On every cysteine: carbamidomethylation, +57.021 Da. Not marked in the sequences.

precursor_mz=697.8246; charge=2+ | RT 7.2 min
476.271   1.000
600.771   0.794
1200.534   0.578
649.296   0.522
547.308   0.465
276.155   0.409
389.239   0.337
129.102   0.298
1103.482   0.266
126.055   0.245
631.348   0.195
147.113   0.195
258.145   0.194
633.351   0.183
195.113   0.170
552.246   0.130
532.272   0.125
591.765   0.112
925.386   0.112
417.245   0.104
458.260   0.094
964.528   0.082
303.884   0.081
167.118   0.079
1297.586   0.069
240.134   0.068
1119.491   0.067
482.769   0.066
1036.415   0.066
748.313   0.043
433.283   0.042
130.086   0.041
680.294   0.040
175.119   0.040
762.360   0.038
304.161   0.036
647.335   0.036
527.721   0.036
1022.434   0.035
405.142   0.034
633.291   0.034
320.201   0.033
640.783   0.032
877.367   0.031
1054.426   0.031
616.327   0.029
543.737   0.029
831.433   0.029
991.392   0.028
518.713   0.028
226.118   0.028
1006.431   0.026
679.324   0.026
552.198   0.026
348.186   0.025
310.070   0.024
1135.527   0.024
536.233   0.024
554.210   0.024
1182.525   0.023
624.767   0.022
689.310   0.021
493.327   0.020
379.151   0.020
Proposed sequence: PPPPEDDENKEK (99%)
Modifications: none | Molecular formula: C59H91N15O24 | Precursor error: -1.1 ppm | Share of listed intensity explained: 53% | Bond coverage: 9 of 11 | Source protein: S-phase kinase-associated protein 1 (SKP1, P63208) | Position in protein: 69-80 | Peptide ends: one end was not made by the enzyme | Residues whose order the peaks leave open: E5-D6, E8-N9
Peak labels: y1-18 = 129.102, y1-17 = 130.086, y1 = 147.113, a2 = 167.118, b2 = 195.113, y2-18 = 258.145, y2 = 276.155, internal PPPED = 536.233, y9-17^2 = 543.737, y9^2 = 552.246, internal PPEDD = 554.210, y10-18^2 = 591.765, y10^2 = 600.771, b11^2 = 624.767, b6 = 633.291, y11-17^2 = 640.783, y5 = 647.335, y11^2 = 649.296, p-17^2 = 689.310, b7 = 748.313, y6 = 762.360, b9 = 991.392, y8 = 1006.431, y9 = 1103.482, b10 = 1119.491, y10-18 = 1182.525, y10 = 1200.534, y11 = 1297.586

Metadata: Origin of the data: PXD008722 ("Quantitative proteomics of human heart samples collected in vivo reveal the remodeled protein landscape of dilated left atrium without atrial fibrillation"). Sample organism: Homo sapiens. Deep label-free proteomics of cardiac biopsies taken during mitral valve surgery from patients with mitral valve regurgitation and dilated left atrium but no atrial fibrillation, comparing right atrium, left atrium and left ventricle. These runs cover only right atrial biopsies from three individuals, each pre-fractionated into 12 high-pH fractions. The sample: material: right atrium biopsy; clinical group: mitral valve regurgitation; fraction: 4. Digestion was done with trypsin. Instrument: Q Exactive (fragmentation by HCD).